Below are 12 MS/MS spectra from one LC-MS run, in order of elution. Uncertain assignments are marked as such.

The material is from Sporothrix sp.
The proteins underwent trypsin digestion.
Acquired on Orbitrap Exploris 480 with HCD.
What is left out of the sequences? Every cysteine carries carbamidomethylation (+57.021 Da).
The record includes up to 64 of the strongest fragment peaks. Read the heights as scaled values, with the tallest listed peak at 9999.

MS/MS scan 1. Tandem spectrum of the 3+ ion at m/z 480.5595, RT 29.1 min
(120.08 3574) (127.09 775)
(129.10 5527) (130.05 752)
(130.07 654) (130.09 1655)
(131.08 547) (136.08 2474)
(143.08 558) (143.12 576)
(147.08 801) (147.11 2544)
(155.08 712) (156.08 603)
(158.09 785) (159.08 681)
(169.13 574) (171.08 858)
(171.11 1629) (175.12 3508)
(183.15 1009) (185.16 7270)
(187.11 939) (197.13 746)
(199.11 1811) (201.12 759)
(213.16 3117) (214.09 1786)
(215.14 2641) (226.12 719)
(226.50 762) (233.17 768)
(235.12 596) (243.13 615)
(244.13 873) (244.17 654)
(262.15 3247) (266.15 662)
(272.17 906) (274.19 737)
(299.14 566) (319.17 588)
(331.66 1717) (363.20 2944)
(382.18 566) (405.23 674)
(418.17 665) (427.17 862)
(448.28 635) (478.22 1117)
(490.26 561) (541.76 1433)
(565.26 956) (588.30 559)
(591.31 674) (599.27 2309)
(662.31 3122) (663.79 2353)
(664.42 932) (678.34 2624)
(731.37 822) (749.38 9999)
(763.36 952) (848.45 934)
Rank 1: IEDVTPTPSDSTR and a sodium ion in place of a proton (+21.982 Da), position not fixed by the fragments
Confidence: 0.90
Other possibilities: nothing close
Annotation:
- 158.09: y1-NH3
- 175.12: y1
- 215.14: a2
- 243.13: b2
- 331.66: y6 2+
- 363.20: y3
- 382.18: y7 2+
- 478.22: y4
- 565.26: y5
- 599.27: y11 2+
- 662.31: y6
- 663.79: y12 2+
- 763.36: y7

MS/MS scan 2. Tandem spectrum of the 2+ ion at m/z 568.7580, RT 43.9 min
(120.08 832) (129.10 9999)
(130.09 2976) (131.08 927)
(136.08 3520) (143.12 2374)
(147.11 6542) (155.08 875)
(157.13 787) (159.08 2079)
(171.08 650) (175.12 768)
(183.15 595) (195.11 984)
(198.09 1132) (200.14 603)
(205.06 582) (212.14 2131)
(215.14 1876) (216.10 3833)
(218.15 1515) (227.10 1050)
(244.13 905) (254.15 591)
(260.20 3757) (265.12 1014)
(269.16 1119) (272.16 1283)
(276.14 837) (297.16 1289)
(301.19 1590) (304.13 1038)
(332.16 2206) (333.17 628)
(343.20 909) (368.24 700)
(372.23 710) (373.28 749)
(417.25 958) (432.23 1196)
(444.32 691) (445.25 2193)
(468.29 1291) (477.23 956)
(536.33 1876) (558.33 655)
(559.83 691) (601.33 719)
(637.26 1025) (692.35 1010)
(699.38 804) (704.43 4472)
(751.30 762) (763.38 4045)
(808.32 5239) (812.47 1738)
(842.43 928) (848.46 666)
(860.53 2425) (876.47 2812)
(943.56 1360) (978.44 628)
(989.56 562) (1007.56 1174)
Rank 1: TGGIGNCGSDAK
Confidence: 0.90
Other possibilities: nothing close
Precursor error: +7.6 ppm
Annotation:
- 129.10: y1-H2O
- 130.09: y1-NH3
- 131.08: a2
- 147.11: y1
- 159.08: b2
- 198.09: b3-H2O
- 200.14: y2-H2O
- 216.10: b3
- 218.15: y2
- 333.17: y3
- 477.23: y5
- 637.26: y6
- 751.30: y7
- 808.32: y8
- 978.44: y10

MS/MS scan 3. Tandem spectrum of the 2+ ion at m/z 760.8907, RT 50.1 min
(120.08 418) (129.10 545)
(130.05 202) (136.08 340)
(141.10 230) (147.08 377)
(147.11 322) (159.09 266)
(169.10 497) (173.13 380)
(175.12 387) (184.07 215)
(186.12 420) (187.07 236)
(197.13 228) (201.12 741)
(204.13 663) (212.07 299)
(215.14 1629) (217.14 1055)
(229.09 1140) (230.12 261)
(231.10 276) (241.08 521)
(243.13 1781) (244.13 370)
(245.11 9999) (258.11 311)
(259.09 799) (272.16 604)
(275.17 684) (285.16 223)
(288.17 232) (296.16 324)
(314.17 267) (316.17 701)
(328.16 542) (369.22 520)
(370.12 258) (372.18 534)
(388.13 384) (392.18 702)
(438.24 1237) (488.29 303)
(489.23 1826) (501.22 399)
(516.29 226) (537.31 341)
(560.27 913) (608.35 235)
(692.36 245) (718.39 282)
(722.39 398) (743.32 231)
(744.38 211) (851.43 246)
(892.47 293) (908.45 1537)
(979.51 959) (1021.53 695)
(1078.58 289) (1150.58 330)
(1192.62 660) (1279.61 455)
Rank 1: NNVNVSSLTTSEVR selected as M+1
Confidence: 0.90
Other possibilities: nothing close
Annotation:
- 175.12: y1
- 212.07: b2-NH3
- 229.09: b2
- 328.16: b3
- 692.36: y6
- 892.47: y8
- 979.51: y9
- 1078.58: y10
- 1192.62: y11

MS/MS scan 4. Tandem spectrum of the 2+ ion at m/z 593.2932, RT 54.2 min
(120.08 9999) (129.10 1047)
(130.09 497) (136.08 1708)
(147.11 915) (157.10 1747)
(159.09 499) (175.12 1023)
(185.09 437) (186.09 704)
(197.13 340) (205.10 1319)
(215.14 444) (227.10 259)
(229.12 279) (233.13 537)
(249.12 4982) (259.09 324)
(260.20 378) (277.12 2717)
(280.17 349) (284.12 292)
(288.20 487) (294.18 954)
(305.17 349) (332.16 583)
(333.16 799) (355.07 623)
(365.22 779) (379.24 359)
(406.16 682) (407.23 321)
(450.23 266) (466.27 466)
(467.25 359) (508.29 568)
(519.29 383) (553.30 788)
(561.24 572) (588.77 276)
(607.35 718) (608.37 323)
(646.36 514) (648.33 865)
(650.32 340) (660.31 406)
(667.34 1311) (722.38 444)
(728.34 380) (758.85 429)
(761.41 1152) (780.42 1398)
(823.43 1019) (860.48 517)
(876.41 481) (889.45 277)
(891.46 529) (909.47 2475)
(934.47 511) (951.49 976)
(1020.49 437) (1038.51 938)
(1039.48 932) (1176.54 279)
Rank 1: TMQTDVSVFR selected as M+2
Confidence: 0.85
Other possibilities: none of these (confidence 0.15)
Annotation:
- 120.08: imm(F)
- 175.12: y1
- 205.10: a2
- 333.16: a3
- 508.29: y4
- 607.35: y5
- 722.38: y6
- 823.43: y7
- 934.47: y8-NH3
- 951.49: y8

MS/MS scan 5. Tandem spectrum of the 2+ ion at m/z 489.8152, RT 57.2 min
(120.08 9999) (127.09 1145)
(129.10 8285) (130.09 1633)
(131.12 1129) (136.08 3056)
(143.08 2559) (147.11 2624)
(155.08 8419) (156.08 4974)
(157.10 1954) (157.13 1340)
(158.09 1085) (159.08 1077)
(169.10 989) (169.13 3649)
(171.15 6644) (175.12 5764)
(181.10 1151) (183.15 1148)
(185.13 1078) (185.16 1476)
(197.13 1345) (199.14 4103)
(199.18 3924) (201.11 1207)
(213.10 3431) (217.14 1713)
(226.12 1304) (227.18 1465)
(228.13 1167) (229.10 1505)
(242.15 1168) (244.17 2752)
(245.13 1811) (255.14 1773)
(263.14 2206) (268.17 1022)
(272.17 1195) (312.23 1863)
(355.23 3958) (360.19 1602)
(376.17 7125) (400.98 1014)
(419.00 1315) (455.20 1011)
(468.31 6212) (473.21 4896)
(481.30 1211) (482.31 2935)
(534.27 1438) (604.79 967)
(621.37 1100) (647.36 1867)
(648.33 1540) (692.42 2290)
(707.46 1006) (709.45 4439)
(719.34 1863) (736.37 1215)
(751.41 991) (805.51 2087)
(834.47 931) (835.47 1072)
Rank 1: [Carbamyl]-IALRPIPR
Confidence: 0.70
Other possibilities: none of these (confidence 0.30)
Annotation:
- 129.10: a1
- 157.10: b1
- 158.09: y1-NH3
- 175.12: y1
- 228.13: b2
- 255.14: y2-NH3
- 272.17: y2
- 481.30: p-NH3 2+
- 482.31: y4
- 707.46: b6
- 805.51: y7-NH3

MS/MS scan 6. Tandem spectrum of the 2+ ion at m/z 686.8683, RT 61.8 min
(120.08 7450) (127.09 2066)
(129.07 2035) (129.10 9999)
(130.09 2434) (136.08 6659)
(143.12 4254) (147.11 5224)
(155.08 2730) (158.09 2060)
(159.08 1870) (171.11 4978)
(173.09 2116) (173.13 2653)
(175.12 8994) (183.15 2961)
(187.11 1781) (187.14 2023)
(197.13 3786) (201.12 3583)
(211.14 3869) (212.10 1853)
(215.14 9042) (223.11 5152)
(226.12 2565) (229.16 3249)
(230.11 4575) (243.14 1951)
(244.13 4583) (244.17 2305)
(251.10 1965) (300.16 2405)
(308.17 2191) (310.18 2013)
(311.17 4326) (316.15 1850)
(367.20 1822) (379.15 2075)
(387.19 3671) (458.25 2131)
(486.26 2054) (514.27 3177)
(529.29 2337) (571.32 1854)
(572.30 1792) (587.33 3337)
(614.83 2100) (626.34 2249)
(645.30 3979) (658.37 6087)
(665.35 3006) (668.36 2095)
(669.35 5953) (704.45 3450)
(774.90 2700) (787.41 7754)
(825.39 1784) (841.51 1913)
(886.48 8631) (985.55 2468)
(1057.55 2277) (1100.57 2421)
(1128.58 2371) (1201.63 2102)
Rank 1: VATDVVEAAINNR selected as M+1
Confidence: 0.99
Other possibilities: nothing close
Annotation:
- 143.12: a2
- 158.09: y1-NH3
- 171.11: b2
- 175.12: y1
- 244.17: a3
- 300.16: internal-VEA
- 316.15: internal-TDV
- 387.19: b4
- 486.26: b5
- 587.33: y5
- 658.37: y6
- 787.41: y7
- 886.48: y8
- 985.55: y9
- 1100.57: y10
- 1201.63: y11

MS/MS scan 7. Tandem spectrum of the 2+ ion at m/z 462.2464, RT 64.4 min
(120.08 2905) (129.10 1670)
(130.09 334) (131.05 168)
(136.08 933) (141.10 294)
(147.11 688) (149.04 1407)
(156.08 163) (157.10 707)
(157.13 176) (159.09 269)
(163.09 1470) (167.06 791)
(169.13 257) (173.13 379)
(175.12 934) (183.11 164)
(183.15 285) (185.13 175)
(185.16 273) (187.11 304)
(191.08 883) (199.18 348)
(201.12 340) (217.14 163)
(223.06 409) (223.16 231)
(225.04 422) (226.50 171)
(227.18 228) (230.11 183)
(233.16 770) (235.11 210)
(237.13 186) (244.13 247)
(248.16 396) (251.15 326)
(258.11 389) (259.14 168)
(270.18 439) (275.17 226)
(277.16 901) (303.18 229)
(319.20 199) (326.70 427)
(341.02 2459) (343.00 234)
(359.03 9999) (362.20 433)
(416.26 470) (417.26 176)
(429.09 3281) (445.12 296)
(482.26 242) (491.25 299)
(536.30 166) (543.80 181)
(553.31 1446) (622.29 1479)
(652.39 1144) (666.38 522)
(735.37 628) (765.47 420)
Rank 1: [Carbamyl]-DVLAYATK
Confidence: 0.40
Other possibilities: none of these (confidence 0.60)
Annotation:
- 129.10: y1-H2O
- 130.09: y1-NH3
- 131.05: a1
- 136.08: imm(Y)
- 147.11: y1
- 230.11: a2
- 248.16: y2
- 258.11: b2
- 319.20: y3
- 482.26: y4
- 666.38: y6

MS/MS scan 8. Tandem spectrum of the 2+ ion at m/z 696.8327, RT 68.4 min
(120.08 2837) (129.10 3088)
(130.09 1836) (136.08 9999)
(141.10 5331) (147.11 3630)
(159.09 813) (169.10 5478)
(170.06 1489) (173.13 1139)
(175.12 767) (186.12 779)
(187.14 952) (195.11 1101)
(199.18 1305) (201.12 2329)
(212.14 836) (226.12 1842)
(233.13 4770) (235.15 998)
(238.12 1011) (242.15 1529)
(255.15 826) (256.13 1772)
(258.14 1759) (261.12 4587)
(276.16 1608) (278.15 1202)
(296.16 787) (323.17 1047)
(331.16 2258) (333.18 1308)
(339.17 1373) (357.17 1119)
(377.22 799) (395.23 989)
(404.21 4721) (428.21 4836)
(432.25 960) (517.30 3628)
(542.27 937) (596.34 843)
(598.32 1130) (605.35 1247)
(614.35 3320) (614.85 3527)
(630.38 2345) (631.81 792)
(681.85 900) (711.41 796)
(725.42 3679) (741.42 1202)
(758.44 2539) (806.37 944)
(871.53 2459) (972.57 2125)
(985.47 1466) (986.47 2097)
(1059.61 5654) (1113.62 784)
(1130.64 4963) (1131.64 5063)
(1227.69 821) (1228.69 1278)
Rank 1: DLQDLCDVVGEK selected as M+2
Confidence: 0.90
Other possibilities: nothing close
Annotation:
- 129.10: y1-H2O
- 130.09: y1-NH3
- 147.11: y1
- 201.12: a2
- 258.14: y2-H2O
- 276.16: y2
- 333.18: y3
- 339.17: b3-H2O
- 357.17: b3
- 432.25: y4
- 806.37: y7

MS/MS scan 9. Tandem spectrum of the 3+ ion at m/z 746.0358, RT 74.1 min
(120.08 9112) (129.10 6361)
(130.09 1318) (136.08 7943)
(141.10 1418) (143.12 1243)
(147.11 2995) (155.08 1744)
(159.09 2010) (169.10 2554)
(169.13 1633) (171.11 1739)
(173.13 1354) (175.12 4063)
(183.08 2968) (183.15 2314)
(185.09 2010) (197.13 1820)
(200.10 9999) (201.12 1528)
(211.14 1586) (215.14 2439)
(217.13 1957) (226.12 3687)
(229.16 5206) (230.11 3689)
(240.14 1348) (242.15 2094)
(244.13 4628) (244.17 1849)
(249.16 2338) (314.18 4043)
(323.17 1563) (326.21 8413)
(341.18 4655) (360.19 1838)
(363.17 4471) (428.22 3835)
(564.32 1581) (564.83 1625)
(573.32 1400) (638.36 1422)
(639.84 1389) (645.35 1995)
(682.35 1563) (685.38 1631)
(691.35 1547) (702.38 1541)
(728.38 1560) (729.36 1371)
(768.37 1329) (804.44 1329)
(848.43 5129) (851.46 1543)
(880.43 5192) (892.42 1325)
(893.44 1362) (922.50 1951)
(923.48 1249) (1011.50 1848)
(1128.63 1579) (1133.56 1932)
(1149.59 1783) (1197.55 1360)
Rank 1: AQYIPQSLHQIYDEGM[Oxidation]VAR selected as M+1
Confidence: 0.60
Other possibilities: none of these (confidence 0.40)
Annotation:
- 136.08: imm(Y)
- 175.12: y1
- 183.08: b2-NH3
- 200.10: b2
- 363.17: b3
- 691.35: internal-PQSLHQ
- 848.43: y15-CH4SO 2+
- 880.43: y15 2+
- 892.42: y8-CH4SO
- 1133.56: y10-CH4SO
- 1149.59: b10-NH3
- 1197.55: y10

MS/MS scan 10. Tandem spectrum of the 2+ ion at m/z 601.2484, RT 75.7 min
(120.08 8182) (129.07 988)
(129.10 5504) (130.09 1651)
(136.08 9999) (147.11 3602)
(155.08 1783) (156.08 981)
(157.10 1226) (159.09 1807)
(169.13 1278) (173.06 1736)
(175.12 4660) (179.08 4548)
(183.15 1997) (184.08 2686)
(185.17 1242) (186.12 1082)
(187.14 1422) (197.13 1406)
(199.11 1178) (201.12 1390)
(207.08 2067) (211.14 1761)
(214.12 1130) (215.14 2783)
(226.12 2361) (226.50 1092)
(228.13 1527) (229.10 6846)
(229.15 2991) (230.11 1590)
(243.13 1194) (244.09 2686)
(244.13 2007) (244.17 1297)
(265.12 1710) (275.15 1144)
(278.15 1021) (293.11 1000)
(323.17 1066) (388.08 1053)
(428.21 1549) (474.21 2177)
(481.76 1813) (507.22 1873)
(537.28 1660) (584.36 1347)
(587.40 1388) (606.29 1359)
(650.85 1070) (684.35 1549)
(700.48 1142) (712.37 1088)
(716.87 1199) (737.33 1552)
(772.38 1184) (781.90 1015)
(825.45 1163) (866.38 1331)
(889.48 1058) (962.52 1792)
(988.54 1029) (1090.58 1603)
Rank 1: [Carbamyl]-YEEMVDNMK
Confidence: 0.75
Other possibilities: none of these (confidence 0.25)
Annotation:
- 129.10: y1-H2O
- 130.09: y1-NH3
- 136.08: imm(Y)
- 147.11: y1
- 179.08: a1
- 207.08: b1
- 278.15: y2
- 507.22: y4
- 606.29: y5
- 737.33: y6
- 866.38: y7

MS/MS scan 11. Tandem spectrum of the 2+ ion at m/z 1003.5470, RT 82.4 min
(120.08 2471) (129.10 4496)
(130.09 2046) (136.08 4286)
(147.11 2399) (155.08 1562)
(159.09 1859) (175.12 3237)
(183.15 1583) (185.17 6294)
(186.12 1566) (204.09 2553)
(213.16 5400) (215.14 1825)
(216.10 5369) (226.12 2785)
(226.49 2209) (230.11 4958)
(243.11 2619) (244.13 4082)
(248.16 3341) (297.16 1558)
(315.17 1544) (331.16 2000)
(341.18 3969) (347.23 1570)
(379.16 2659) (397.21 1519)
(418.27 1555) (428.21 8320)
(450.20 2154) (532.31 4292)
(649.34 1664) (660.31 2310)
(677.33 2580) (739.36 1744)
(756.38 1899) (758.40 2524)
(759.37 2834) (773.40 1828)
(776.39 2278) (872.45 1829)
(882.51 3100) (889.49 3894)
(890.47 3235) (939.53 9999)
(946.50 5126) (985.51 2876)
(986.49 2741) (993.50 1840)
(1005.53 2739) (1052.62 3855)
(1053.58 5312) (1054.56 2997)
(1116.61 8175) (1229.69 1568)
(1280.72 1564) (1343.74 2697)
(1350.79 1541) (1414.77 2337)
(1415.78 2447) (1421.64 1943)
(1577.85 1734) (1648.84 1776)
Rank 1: IVSQYANLLGPM[Oxidation]AVNAVTK selected as M+1
Confidence: 0.98
Other possibilities: nothing close
Annotation:
- 129.10: y1-H2O
- 130.09: y1-NH3
- 136.08: imm(Y)
- 147.11: y1
- 185.17: a2
- 213.16: b2
- 248.16: y2
- 297.16: internal-VSQ-H2O
- 315.17: internal-VSQ
- 347.23: y3
- 379.16: internal-SQY
- 418.27: y4
- 450.20: internal-SQYA
- 532.31: y5
- 759.37: b7-NH3
- 776.39: b7
- 872.45: b8-NH3
- 882.51: y9-CH4SO
- 889.49: b8
- 939.53: y10-CH4SO
- 946.50: y9
- 985.51: y10-H2O
- 986.49: y10-NH3
- 1052.62: y11-CH4SO
- 1116.61: y11
- 1229.69: y12
- 1343.74: y13
- 1414.77: y14
- 1415.78: y14 isotope
- 1577.85: y15

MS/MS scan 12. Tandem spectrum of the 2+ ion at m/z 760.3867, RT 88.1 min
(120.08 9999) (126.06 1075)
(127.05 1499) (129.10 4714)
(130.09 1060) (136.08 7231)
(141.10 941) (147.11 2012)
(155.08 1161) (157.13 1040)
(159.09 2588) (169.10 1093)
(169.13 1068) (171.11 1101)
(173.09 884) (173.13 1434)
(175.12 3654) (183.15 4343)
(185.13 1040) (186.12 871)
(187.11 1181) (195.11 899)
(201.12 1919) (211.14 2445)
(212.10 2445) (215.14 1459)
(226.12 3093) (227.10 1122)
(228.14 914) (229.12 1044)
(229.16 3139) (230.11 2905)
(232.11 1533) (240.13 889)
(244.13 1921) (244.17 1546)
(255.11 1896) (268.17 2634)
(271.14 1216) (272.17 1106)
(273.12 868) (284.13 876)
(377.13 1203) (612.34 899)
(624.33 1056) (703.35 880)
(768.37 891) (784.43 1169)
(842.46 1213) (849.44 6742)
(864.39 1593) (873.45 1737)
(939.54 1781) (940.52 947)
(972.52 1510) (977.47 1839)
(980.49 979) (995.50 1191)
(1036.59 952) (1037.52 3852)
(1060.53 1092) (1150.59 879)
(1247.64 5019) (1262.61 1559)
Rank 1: [Carbamyl]-TQPLGMPESFTIR
Confidence: 0.85
Other possibilities: none of these (confidence 0.15)
Precursor error: +5.8 ppm
Annotation:
- 120.08: imm(F)
- 175.12: y1
- 255.11: b2-H2O
- 268.17: internal-PLG
- 273.12: b2
- 624.33: y11 2+
- 768.37: b7
- 849.44: y7
- 980.49: y8
- 1037.52: y9
- 1150.59: y10
- 1247.64: y11